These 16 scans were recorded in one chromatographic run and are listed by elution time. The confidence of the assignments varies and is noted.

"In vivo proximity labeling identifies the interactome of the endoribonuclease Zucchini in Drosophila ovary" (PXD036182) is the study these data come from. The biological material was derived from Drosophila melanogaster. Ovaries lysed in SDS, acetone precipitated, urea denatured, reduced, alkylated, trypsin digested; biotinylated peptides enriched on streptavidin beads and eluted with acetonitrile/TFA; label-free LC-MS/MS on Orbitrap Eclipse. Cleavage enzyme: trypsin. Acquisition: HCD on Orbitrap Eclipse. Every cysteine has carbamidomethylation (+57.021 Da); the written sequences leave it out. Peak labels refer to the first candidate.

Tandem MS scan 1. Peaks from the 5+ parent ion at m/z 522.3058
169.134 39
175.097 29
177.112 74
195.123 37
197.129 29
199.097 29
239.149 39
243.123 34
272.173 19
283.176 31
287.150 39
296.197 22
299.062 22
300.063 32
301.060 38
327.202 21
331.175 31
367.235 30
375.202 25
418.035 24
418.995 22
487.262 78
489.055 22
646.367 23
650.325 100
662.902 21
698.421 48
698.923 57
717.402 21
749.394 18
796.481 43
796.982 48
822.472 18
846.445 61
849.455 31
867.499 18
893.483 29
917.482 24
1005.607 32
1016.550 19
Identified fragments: 272.173: y2 +PR, 487.262: y4 +SQ, 650.325: y5 +Y, 749.394: y6 +V, 375.202: y6²⁺, 846.445: y7 +P, 917.482: y8 +A, 1016.550: y9 +V, 662.902: b12²⁺, 698.421: b13²⁺ +A, 796.481: b15²⁺ +PV, 283.176: internal KPG, 296.197: internal PVV, 367.235: internal APVV, 698.923: b13²⁺ isotope, 796.982: b15²⁺ isotope
Best hit: VYKPGKKIEAPLAPVVAPVYSQPR [strong, 90%]
Protein's organism: Drosophila melanogaster | Observed mass: 2606.493 Da | Residues whose order the peaks leave open: V1-L12, P14-V15, S21-Q22, P23-R24

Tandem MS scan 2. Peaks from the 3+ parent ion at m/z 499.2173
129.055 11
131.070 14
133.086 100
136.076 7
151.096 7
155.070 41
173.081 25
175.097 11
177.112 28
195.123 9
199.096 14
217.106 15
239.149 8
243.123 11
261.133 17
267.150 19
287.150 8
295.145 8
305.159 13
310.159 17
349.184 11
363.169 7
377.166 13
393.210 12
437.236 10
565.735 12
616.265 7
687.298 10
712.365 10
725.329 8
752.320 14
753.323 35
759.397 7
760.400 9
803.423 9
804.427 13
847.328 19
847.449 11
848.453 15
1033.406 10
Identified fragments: 687.298: y5, 847.328: y6 +C, 1033.406: y7 +W, 565.735: y8²⁺ +P, 295.145: b2 +FF, 267.150: a2
Best hit: FFAPWCSHCQR [strong, 90%]
Protein's organism: Drosophila melanogaster | Observed mass: 1494.630 Da | Residues whose order the peaks leave open: S7-R11

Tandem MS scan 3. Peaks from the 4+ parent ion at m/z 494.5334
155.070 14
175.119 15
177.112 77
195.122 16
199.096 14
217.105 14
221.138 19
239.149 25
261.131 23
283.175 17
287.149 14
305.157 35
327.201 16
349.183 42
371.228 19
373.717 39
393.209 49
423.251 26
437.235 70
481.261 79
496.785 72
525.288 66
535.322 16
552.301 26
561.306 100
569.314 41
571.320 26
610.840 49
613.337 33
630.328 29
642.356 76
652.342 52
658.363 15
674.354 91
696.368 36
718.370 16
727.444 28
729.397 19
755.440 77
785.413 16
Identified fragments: 175.119: y1 +R, 373.717: y7²⁺, 423.251: y8²⁺ +V, 496.785: y9²⁺ +F, 561.306: y10²⁺ +E, 610.840: y11²⁺ +V, 571.320: b5, 642.356: b6 +A, 755.440: b7 +I, 658.363: y6-NH3, 729.397: y7-NH3, 552.301: y10-H2O²⁺, 727.444: a7
Best hit: ALRTEAIVEFVASGSRLR [strong, 90%]
Protein's organism: Drosophila melanogaster | Observed mass: 1974.104 Da | Residues whose order the peaks leave open: A1-E5, A12-L17

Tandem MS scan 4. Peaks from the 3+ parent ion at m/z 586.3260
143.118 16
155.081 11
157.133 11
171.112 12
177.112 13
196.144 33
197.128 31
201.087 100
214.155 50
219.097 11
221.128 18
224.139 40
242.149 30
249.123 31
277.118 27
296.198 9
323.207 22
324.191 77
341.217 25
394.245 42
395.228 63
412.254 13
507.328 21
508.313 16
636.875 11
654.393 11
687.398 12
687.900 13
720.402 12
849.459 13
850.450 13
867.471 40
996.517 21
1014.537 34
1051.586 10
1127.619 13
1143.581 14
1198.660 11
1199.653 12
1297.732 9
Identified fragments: 219.097: y2 +EA, 242.149: b2 +QL, 341.217: b3 +V, 412.254: b4 +A, 201.087: y2-H2O, 224.139: b2-H2O, 323.207: b3-H2O, 324.191: b3-NH3, 394.245: b4-H2O, 395.228: b4-NH3, 507.328: b5-H2O, 508.313: b5-NH3, 654.393: b6-H2O, 636.875: b11-H2O²⁺, 687.398: b12-H2O²⁺, 687.900: b12-NH3²⁺, 214.155: a2, 143.118: internal VA-CO, 171.112: internal VA, 221.128: internal FT-CO, 249.123: internal FT, 277.118: internal FE
Best hit: QLVAIFKKTNFTFEA [strong, 90%]
Protein's organism: Drosophila melanogaster | Observed mass: 1755.956 Da | Residues whose order the peaks leave open: Q1-L2, I5-F13, E14-A15

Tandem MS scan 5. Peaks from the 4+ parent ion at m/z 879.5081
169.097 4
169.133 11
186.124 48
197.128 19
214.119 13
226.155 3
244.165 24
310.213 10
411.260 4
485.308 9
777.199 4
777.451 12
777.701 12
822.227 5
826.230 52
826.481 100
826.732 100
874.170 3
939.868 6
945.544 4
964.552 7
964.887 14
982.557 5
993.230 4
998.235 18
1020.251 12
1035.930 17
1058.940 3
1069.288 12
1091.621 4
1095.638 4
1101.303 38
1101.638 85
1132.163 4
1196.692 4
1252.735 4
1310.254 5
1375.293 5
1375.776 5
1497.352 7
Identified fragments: 244.165: y2 +PK, 485.308: y4 +QL, 1132.163: y19²⁺, 1252.735: y21²⁺ +LQ, 1310.254: y22²⁺ +D, 945.544: y24³⁺ +SK, 964.552: y25³⁺ +G, 998.235: y26³⁺ +T, 1035.930: y27³⁺ +I, 1101.303: y29³⁺ +PV, 826.230: y29⁴⁺, 214.119: b2 +NV, 226.155: y2-H2O, 186.124: a2, 310.213: internal PVI, 411.260: internal PVIT, 826.481: y29⁴⁺ isotope, 826.732: y29⁴⁺ 2nd isotope, 964.887: y25³⁺ isotope, 1101.638: y29³⁺ isotope
Best hit: NVPVITGSKDLQNVNITLRILYRPIPDQLPK [strong, 90%]
Protein's organism: Drosophila melanogaster | Observed mass: 3514.003 Da | Residues whose order the peaks leave open: N1-V2, P3-V4, S8-K9, L11-Q12, N13-D27, Q28-L29, P30-K31

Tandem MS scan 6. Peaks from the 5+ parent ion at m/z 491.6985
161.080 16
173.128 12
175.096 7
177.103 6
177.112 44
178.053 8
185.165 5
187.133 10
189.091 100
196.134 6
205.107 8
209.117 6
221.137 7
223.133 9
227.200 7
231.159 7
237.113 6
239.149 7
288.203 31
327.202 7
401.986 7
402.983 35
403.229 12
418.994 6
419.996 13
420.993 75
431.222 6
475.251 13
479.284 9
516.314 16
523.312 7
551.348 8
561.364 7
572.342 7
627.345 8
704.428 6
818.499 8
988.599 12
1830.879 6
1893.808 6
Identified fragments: 561.364: y5, 818.499: y7 +EK, 988.599: y9 +AV, 551.348: y10²⁺ +L
Best hit: SGTVIGIRGKDAVVLAVEKIITSK [weak, 60%]
Observed mass: 2453.456 Da

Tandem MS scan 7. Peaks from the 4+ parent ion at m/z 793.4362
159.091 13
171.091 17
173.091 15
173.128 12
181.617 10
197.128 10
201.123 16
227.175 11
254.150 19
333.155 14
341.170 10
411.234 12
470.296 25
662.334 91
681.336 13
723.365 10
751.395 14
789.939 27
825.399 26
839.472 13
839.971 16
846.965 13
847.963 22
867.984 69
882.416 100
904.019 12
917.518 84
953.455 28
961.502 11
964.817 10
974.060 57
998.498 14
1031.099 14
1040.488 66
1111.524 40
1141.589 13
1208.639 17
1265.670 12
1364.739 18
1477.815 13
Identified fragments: 662.334: y6, 825.399: y7 +Y, 882.416: y8 +G, 953.455: y9 +A, 1040.488: y10 +S, 1111.524: y11 +A, 470.296: b4, 789.939: b14²⁺, 839.472: b15²⁺ +V, 867.984: b16²⁺ +G, 917.518: b17²⁺ +V, 974.060: b18²⁺ +I, 201.123: a2, 227.175: internal IL, 159.091: W immonium, 839.971: b15²⁺ isotope
Best hit: LDKIPLQWRNGVSAVGVILASAGYPETSTK [strong, 90%]
Observed mass: 3169.716 Da | Residues whose order the peaks leave open: L1-I4, P5-A14, P25-K30

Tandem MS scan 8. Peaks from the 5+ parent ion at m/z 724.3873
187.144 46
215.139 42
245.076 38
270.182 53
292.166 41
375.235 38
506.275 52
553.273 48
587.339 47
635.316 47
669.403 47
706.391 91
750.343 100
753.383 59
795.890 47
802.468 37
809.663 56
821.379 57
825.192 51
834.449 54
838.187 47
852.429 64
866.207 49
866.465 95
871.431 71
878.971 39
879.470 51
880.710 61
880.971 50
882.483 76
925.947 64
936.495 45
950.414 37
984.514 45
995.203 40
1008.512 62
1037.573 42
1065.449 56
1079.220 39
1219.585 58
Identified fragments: 669.403: y6, 587.339: y11²⁺, 802.468: y15²⁺, 882.483: y16²⁺ +C, 1079.220: y29³⁺, 270.182: b3 +VGL
Best hit: VGLIDETANNKEEAIEKCVAFIGTFAKVNPLAR [weak, 60%]
Observed mass: 3616.900 Da

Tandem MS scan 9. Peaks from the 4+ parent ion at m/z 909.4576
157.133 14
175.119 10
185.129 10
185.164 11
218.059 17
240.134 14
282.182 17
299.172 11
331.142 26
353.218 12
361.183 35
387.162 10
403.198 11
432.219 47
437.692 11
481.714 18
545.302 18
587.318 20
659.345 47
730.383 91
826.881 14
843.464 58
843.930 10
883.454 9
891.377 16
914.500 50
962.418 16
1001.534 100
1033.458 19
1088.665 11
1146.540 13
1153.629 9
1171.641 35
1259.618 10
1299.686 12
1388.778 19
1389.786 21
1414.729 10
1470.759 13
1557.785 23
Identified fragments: 175.119: y1 +R, 361.183: y3 +GE, 432.219: y4 +A, 545.302: y5 +I, 659.345: y6 +N, 730.383: y7 +A, 843.464: y8 +L, 914.500: y9 +A, 1001.534: y10 +S, 1171.641: y12 +GL, 1299.686: y13 +Q, 1470.759: y15 +GN, 1557.785: y16 +S, 185.129: b2 +AL, 282.182: b3 +P, 353.218: b4 +A, 587.318: b6 +YA, 1146.540: b13, 1153.629: y12-H2O, 157.133: a2, 299.172: internal QGL, 387.162: internal QSGN, 403.198: internal PAYA
Best hit: ALPAYASGADSAAASAGYQLLQSGNQGLSALANIAGER [strong, 90%]
Observed mass: 3633.801 Da | Residues whose order the peaks leave open: A1-L2, Y5-A6, S7-A13, A14-Q22, G24-N25, G27-L28, G36-E37

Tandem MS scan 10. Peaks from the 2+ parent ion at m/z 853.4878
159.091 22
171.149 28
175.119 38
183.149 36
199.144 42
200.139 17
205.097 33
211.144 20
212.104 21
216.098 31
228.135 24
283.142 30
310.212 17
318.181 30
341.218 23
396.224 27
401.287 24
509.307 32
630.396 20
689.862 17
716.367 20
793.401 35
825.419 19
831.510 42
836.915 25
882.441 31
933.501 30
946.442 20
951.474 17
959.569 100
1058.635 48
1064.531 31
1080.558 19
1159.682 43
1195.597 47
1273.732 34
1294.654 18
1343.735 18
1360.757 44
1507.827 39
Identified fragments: 175.119: y1 +R, 401.287: y3 +II, 831.510: y7, 959.569: y8 +Q, 1058.635: y9 +V, 1159.682: y10 +T, 1273.732: y11 +N, 1360.757: y12 +S, 1507.827: y13 +F, 199.144: b2 +VV, 1343.735: y12-NH3, 171.149: a2, 200.139: internal VQ-CO, 216.098: internal NT, 228.135: internal VQ
Best hit: VVFSNTVQSLMVIIR [very strong, 99%]
Protein's organism: Drosophila melanogaster | Observed mass: 1704.961 Da | Residues whose order the peaks leave open: S9-V12
Likely also present: GFLINLIDSPGHVDFSSEVTAALR (3+), giving 205.097: b2, 318.181: b3, 630.396: y6, 933.501: y9, 1195.597: y11, 1294.654: y12

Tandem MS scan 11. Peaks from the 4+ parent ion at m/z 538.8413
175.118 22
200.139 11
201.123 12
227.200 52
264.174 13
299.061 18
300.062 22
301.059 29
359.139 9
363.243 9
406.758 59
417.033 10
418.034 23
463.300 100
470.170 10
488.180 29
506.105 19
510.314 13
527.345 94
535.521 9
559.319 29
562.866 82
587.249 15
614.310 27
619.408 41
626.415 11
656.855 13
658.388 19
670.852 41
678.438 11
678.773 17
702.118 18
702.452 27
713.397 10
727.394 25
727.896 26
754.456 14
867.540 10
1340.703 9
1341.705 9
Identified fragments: 559.319: y7, 658.388: y8 +V, 527.345: b5, 626.415: b6 +V
Best hit: IKTLAVKAIGVITSVVGGLAGGK [weak, 60%]
Observed mass: 2151.336 Da

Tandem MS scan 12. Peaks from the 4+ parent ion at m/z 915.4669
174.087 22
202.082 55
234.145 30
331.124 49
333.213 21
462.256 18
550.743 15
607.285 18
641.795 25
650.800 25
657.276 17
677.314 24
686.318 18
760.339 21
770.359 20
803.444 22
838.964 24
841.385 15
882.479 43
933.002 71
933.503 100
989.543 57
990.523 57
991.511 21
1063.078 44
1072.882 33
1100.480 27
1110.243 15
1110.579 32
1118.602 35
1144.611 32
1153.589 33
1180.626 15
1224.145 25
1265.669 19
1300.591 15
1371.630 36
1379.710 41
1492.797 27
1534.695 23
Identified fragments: 234.145: y2 +SK, 333.213: y3 +V, 462.256: y4 +E, 1118.602: y10, 1265.669: y11 +F, 1379.710: y12 +N, 1492.797: y13 +L, 803.444: y14²⁺ +L, 838.964: y15²⁺ +A, 882.479: y16²⁺ +S, 933.002: y17²⁺ +T, 989.543: y18²⁺ +L, 1063.078: y19²⁺ +F, 1144.611: y20²⁺ +Y, 1110.243: y29³⁺, 202.082: b2 +NS, 331.124: b3 +E, 760.339: b6 +ICR, 1100.480: b9 +PQD, 550.743: b9²⁺, 607.285: b10²⁺ +L, 1300.591: b11 +S, 650.800: b11²⁺, 1371.630: b12 +A, 686.318: b12²⁺, 1534.695: b13 +Y, 841.385: b14²⁺ +F, 641.795: b11-H2O²⁺, 677.314: b12-H2O²⁺, 174.087: a2, 933.503: y17²⁺ isotope, 1110.579: y29³⁺ isotope
Best hit: NSEICRPQDLSAYFLTSALLNFKSAQLEEVSK [very strong, 99%]
Protein's organism: Drosophila melanogaster | Observed mass: 3657.838 Da | Residues whose order the peaks leave open: N1-S2, I4-R6, P7-D9, K23-E28, S31-K32

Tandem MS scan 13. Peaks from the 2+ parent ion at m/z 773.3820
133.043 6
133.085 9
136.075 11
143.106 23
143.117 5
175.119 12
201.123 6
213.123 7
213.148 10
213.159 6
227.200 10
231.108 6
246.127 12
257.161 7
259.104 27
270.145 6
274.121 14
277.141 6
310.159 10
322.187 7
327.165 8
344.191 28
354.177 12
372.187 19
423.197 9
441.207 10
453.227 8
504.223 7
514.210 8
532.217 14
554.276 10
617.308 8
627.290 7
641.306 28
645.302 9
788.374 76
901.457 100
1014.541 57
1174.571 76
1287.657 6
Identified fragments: 175.119: y1 +R, 322.187: y2 +F, 453.227: y3 +M, 554.276: y4 +T, 641.306: y5 +S, 788.374: y6 +F, 901.457: y7 +I, 1014.541: y8 +I, 1174.571: y9 +C, 1287.657: y10 +L, 259.104: b4, 372.187: b5 +L, 532.217: b6 +C, 645.302: b7 +I, 354.177: b5-H2O, 514.210: b6-H2O, 627.290: b7-H2O, 231.108: a4, 344.191: a5, 504.223: a6, 617.308: a7, 246.127: internal LC-CO, 274.121: internal LC, 133.043: C(cam) immonium
Best hit: SGGGLCIIFSTMFR [very strong, 99%]
Protein's organism: Drosophila melanogaster | Observed mass: 1544.749 Da | Residues whose order the peaks leave open: S1-G4

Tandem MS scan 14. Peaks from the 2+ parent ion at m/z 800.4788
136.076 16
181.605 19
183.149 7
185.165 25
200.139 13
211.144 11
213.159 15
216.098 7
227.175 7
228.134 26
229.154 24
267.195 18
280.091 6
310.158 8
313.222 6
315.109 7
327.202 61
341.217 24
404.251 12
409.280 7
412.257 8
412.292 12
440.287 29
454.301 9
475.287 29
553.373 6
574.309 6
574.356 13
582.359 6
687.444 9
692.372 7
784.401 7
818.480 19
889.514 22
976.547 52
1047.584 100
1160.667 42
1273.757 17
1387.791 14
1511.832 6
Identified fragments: 404.251: y4, 475.287: y5 +A, 574.356: y6 +V, 687.444: y7 +L, 818.480: y8 +M, 889.514: y9 +A, 976.547: y10 +S, 1047.584: y11 +A, 1160.667: y12 +L, 1273.757: y13 +L, 1387.791: y14 +N, 213.159: b2 +VI, 327.202: b3 +N, 440.287: b4 +L, 553.373: b5 +L, 229.154: y2-NH3, 185.165: a2, 412.292: a4, 200.139: internal IN-CO, 227.175: internal LL, 228.134: internal IN, 341.217: internal INL, 412.257: internal NLLA, 454.301: internal INLL
Best hit: VINLLASAMLVAGTVK [very strong, 99%]
Protein's organism: Drosophila melanogaster | Observed mass: 1598.943 Da | Residues whose order the peaks leave open: V1-I2, G13-K16

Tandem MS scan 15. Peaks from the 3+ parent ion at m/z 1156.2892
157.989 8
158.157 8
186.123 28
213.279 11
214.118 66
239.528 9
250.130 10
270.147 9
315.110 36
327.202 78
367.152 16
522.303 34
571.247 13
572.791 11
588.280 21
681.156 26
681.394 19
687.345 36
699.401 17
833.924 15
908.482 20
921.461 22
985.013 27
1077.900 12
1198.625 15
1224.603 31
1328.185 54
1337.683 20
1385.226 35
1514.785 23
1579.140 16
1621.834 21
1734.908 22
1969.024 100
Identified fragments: 522.303: y4, 908.482: y8, 1224.603: y11 +GCV, 1337.683: y12 +I, 1621.834: y15 +GNI, 1734.908: y16 +L, 1969.024: y18 +PH, 985.013: y18²⁺, 1328.185: y24²⁺, 214.118: b2 +NV, 327.202: b3 +L, 699.401: b7, 681.394: b7-H2O, 186.123: a2, 588.280: internal PYVNN, 687.345: internal PYVNNV
Best hit: NVLITSALPYVNNVPHLGNIIGCVLSADIYAR [strong, 90%]
Protein's organism: Drosophila melanogaster | Observed mass: 3465.846 Da | Residues whose order the peaks leave open: N1-V2, I4-A7, P9-V14, P15-H16, G18-I20, G22-V24, L25-D28, I29-R32

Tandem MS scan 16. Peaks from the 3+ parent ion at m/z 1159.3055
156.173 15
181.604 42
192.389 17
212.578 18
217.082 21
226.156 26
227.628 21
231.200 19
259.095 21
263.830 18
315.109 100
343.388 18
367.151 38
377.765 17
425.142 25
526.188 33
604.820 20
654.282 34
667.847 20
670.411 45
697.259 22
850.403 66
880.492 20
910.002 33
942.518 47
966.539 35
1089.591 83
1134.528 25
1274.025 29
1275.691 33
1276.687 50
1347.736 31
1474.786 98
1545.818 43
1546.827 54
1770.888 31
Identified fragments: 670.411: y6, 942.518: y9 +GNT, 1089.591: y10 +F, 1275.691: y12 +SV, 1474.786: y15 +GAA, 1545.818: y16 +A, 425.142: b4, 526.188: b5 +T, 654.282: b6 +K, 850.403: b8 +PV, 1276.687: y12 isotope, 1546.827: y16 isotope
Best hit: GDDHTKPVPKLVVGVFGAIAGAASVFGNTPLDVVK [strong, 90%]
Protein's organism: Drosophila melanogaster | Observed mass: 3474.895 Da | Residues whose order the peaks leave open: G1-H4, P7-V8, P9-I19, G21-A23, S24-V25, G27-T29, P30-K35